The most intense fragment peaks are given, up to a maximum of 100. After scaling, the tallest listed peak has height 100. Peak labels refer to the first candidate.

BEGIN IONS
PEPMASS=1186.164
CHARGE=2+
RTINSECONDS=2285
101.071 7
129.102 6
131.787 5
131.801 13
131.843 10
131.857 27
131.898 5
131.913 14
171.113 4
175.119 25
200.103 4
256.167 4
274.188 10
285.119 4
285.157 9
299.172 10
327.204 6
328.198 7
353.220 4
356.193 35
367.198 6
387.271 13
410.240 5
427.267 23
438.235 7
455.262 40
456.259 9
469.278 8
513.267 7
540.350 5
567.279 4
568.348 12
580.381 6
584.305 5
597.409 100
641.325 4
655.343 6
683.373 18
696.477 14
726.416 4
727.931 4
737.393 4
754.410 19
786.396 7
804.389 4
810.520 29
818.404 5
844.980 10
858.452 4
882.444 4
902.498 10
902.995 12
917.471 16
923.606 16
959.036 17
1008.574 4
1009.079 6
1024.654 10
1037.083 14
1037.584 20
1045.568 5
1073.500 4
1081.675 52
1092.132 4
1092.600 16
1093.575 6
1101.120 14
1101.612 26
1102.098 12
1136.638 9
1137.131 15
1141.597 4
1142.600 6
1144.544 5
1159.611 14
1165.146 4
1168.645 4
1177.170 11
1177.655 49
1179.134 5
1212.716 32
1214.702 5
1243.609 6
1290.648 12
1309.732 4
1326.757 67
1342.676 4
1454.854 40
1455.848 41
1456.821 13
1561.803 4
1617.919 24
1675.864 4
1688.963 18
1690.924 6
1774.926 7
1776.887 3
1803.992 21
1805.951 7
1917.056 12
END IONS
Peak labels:
| m/z | ion |
|---|---|
| 597.409 | y(5) |
| 1326.757 | y(12) |
| 1081.675 | y(10) |
| 1177.655 | precursor-17^2+ |
| 1455.848 | y(13) 13C |
| 455.262 | b(5) |
| 1454.854 | y(13) |
| 356.193 | b(4) |
| 1212.716 | y(11) |
| 810.520 | y(7) |
| 1101.612 | y(20)^2+ 13C |
| 175.119 | y(1) |
| 1617.919 | y(14) |
| 427.267 | a(5) |
| 1803.992 | y(16) |
| 1037.584 | y(19)^2+ 13C |
| 754.410 | b(8) |
| 1688.963 | y(15) |
| 683.373 | b(7) |
| 959.036 | y(17)^2+ |
| 1092.600 | y(20)-17^2+ |
| 917.471 | b(9) |
| 923.606 | y(8) |
| 1137.131 | y(21)^2+ 13C |
| 696.477 | y(6) |
| 1101.120 | y(20)^2+ |
| 1159.611 | b(11) |
| 1037.083 | y(19)^2+ |
| 387.271 | y(3) |
| 902.995 | y(16)^2+ 13C |
| 1290.648 | b(12) |
| 1917.056 | y(17) |
| 568.348 | b(6) |
| 299.172 | b(3) |
| 1024.654 | y(9) |
| 902.498 | y(16)^2+ |
| 274.188 | y(2) |
| 844.980 | y(15)^2+ |
| 1136.638 | y(21)^2+ |
| 285.157 | internal QGV |
| 1774.926 | b(17) |
| 101.071 | immonium Q |
| 328.198 | a(4) |
| 438.235 | b(5)-17 |
| 1009.079 | y(18)^2+ 13C |
| 580.381 | y(5)-17 |
| 327.204 | internal INV |
| 1045.568 | b(10) |
| 540.350 | a(6) |
| 726.416 | a(8) |
| 1008.574 | y(18)^2+ |
| 171.113 | b(2) |
| 1141.597 | b(11)-18 |
| 200.103 | internal AQ |
| 727.931 | y(13)^2+ |
| 1675.864 | b(16) |
| 1309.732 | y(12)-17 |
| 1561.803 | b(15) |
Putative peptide: VAQGVIDAYKNMGTINVPIIVR [99%]
Molecular formula: C106H179N29O30S; Calculated monoisotopic mass: 2370.3093 Da; Explained intensity: 79%; Source protein: Succinate--CoA ligase [ADP-forming] subunit beta (sucC, F0RFX9); Species: Cellulophaga lytica; Observed mass: 2370.313 Da; Order not shown by the fragments: P18-I19

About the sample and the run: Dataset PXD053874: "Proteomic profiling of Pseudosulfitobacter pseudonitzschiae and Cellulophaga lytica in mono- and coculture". The study covers Cellulophaga lytica and Pseudosulfitobacter pseudonitzschiae. For digestion, trypsin was used. How were the spectra acquired? On Orbitrap Exploris 480, using HCD.